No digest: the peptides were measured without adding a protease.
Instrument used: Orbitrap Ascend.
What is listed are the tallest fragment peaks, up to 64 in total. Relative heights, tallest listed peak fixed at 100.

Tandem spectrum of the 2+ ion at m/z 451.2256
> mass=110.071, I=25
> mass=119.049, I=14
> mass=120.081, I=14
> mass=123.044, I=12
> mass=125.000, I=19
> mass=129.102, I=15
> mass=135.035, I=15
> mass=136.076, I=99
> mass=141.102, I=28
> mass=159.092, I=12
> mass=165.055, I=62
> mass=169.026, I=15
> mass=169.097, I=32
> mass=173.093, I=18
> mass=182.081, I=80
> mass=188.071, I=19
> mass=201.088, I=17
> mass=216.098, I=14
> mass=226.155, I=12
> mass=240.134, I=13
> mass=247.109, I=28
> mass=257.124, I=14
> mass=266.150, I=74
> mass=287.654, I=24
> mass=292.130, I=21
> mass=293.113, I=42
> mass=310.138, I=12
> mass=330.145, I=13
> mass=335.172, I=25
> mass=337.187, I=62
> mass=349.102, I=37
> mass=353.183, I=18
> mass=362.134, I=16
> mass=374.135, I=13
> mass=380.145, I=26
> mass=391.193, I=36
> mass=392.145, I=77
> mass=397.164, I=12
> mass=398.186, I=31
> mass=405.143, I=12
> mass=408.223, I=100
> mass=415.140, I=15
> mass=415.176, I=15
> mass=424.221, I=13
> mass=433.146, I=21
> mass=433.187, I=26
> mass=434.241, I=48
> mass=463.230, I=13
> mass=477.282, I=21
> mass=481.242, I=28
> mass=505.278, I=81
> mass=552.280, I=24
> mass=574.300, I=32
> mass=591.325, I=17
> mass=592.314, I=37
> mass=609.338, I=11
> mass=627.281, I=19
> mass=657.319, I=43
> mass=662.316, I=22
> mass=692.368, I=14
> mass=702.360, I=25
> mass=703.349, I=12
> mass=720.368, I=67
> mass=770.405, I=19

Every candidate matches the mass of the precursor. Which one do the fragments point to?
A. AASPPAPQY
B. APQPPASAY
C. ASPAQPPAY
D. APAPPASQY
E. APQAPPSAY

Candidate D, APAPPASQY. Matches among the b and y ions: 5 for A, 3 for B, 3 for C, 10 for D and 3 for E.

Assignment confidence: secure, 98%
Peaks accounted for: 182.081 [y1 +Y]; 310.138 [y2 +Q]; 662.316 [y6]; 169.097 [b2 +AP]; 240.134 [b3 +A]; 337.187 [b4 +P]; 434.241 [b5 +P]; 505.278 [b6 +A]; 592.314 [b7 +S]; 720.368 [b8 +Q]; 292.130 [y2-H2O]; 293.113 [y2-NH3]; 380.145 [y3-NH3]; 574.300 [b7-H2O]; 702.360 [b8-H2O]; 703.349 [b8-NH3]; 141.102 [a2]; 477.282 [a6]; 692.368 [a8]; 266.150 [int(PAP)]; 353.183 [int(PPAS)]; 481.242 [int(PPASQ)]; 136.076 [Y immonium]